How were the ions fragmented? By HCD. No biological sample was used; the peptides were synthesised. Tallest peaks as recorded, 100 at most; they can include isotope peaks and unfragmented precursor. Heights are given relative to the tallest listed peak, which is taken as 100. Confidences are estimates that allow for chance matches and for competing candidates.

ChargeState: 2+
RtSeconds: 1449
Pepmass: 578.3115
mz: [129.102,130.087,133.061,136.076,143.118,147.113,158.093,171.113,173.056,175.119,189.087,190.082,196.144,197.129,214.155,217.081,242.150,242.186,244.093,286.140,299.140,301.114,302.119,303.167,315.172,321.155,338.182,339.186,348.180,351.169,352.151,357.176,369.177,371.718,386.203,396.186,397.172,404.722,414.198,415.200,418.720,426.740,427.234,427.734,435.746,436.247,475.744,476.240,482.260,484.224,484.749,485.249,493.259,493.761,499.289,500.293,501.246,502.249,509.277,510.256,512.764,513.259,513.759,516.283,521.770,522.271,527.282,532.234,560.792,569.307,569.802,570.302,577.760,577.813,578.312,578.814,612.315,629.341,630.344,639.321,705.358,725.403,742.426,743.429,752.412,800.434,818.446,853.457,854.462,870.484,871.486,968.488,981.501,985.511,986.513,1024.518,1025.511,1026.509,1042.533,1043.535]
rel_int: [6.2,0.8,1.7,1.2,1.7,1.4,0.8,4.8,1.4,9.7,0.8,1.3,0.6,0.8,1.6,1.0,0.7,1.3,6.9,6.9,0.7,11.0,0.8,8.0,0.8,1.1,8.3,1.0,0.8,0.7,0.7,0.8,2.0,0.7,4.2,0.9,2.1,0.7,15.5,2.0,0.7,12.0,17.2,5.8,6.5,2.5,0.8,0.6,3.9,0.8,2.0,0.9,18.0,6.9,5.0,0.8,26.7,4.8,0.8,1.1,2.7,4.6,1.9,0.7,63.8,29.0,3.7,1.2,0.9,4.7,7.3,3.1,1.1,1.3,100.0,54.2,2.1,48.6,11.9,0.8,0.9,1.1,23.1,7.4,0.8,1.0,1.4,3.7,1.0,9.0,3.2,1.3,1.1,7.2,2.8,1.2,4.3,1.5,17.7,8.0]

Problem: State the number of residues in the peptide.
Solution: 9 residues.

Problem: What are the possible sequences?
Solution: IGDQIKYYR
Conf.: 99%
Could also be: n/a

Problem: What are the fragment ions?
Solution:
  175.119 y1
  338.182 y2
  501.246 y3
  629.341 y4
  315.172 y4++
  742.426 y5
  371.718 y5++
  870.484 y6
  435.746 y6++
  985.511 y7
  493.259 y7++
  1042.533 y8
  521.770 y8++
  171.113 b2
  286.140 b3
  414.198 b4
  527.282 b5
  818.446 b7
  981.501 b8
  158.093 y1-NH3
  321.155 y2-NH3
  484.224 y3-NH3
  612.315 y4-NH3
  725.403 y5-NH3
  853.457 y6-NH3
  427.234 y6-NH3++
  968.488 y7-NH3
  484.749 y7-NH3++
  1024.518 y8-H2O
  1025.511 y8-NH3
  512.764 y8-H2O++
  513.259 y8-NH3++
  396.186 b4-H2O
  397.172 b4-NH3
  509.277 b5-H2O
  510.256 b5-NH3
  800.434 b7-H2O
  143.118 a2
  386.203 a4
  499.289 a5
  569.307 prec-H2O++
  569.802 prec-NH3++
  578.312 prec++
  173.056 int. GD
  214.155 int. QI-CO
  242.150 int. QI
  242.186 int. IK
  244.093 int. DQ
  301.114 int. GDQ
  357.176 int. DQI
  136.076 Y immonium
  302.119 int. GDQ isotope
  339.186 y2 isotope
  415.200 b4 isotope
  427.734 y6-NH3++ isotope
  436.247 y6++ isotope
  485.249 y7-NH3++ isotope
  493.761 y7++ isotope
  500.293 a5 isotope
  502.249 y3 isotope
  513.759 y8-NH3++ isotope
  522.271 y8++ isotope
  570.302 prec-NH3++ isotope
  578.814 prec++ isotope
  630.344 y4 isotope
  743.429 y5 isotope
  854.462 y6-NH3 isotope
  871.486 y6 isotope
  986.513 y7 isotope
  1026.509 y8-NH3 isotope
  1043.535 y8 isotope

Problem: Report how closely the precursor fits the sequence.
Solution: Taking 578.3115 as the calculated m/z, the error equals 0.0 ppm.

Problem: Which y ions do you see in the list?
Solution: y1, y2, y3, y4, y5, y6, y7 and y8.